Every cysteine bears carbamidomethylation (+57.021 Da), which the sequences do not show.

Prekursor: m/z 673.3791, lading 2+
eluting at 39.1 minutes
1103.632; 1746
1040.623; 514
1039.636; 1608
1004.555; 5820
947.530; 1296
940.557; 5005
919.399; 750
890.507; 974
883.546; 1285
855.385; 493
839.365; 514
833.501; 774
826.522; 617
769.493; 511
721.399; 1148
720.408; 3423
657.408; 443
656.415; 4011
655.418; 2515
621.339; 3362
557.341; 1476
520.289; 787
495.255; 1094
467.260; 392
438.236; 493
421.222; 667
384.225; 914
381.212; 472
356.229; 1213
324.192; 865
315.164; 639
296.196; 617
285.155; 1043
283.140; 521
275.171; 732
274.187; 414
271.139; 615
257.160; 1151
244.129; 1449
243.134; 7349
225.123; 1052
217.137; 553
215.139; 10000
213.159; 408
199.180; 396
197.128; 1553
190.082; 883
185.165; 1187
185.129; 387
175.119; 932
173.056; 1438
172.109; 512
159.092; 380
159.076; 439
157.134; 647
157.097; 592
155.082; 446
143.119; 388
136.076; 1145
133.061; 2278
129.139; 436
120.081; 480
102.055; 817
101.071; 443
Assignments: a2 = 215.139, b2 = 243.134, y10 = 1004.555, y10-CH4SO = 940.557, y6 = 720.408, y5 = 621.339, y11 = 1103.632, y5-CH4SO = 557.341, y9 = 947.530, internal-LV-CO = 185.165, y2-NH3 = 257.160, b6-H2O = 495.255, b2-H2O = 225.123, internal-GGGL = 285.155, y8 = 890.507, y1 = 175.119, b3-H2O = 324.192, a1 = 102.055, y4 = 520.289, y3 = 421.222, internal-VGGG = 271.139, internal-VG = 157.097, y7-CH4SO = 769.493, b5-H2O = 438.236, b4-H2O = 381.212, y2 = 274.187, internal-LV = 213.159
Interpretation: ELVGGGLVTVM[Oxidation]VR
Confidence: confident, 99%
Also possible: n/a
PTMs: oxidation on M11; Molecular formula: C58H104N16O18S; Calculated mass: 1344.7435 Da; Mass error: +0.1 ppm; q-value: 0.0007; Neutral mass: 1344.744 Da

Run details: Proteins were cut into peptides with trypsin. Fragmentation: HCD; instrument: Q Exactive HF.